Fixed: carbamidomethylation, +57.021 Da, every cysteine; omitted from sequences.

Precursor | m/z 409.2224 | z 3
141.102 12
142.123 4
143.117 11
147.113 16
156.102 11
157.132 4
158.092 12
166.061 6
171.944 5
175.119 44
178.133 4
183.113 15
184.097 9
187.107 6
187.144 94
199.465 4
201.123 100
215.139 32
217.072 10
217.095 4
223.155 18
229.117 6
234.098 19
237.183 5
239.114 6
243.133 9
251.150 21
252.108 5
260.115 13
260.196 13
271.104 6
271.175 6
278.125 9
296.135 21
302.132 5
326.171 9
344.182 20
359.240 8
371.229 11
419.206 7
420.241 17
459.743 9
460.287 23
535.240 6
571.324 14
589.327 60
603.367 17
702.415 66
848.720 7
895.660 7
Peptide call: DLGTHLETALR
Assignment confidence: 99%
Chemical formula: C52H88N16O18; Monoisotopic mass: 1224.6463 Da; Precursor mass error: -0.7 ppm; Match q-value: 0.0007; Measured neutral mass: 1224.645 Da; Order not fixed by the main ion series: D1-L2, G3-T4, A9-L10
Fragment ions: a2 201.123 | y6 702.415 | y5 589.327 | y1 175.119 | int. LE-CO 215.139 | y4 460.287 | int. GTH 296.135 | int. HL 251.150 | int. LET 344.182 | int. HL-CO 223.155 | y7^2 420.241 | y5-H2O 571.324 | y1-NH3 158.092 | int. GTH-H2O 278.125 | int. LET-H2O 326.171 | int. LE 243.133 | y3 359.240 | y2-NH3 271.175 | b2 229.117 | int. TH 239.114 | int. ETA 302.132

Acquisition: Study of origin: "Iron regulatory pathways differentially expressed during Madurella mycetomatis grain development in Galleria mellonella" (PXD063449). Taxonomy: Madurella mycetomatis. Conditions of this sample: strain: MM55; material: mycelia; treatment: iron limitation; time: 7 days; medium: iron-deplete yeast nitrogen base with glucose and glutamine, pH 6.5; extract: SDS lysate, FASP tryptic digest. The peptides come from proteins digested with trypsin. Note that the data were acquired on Q Exactive with HCD fragmentation.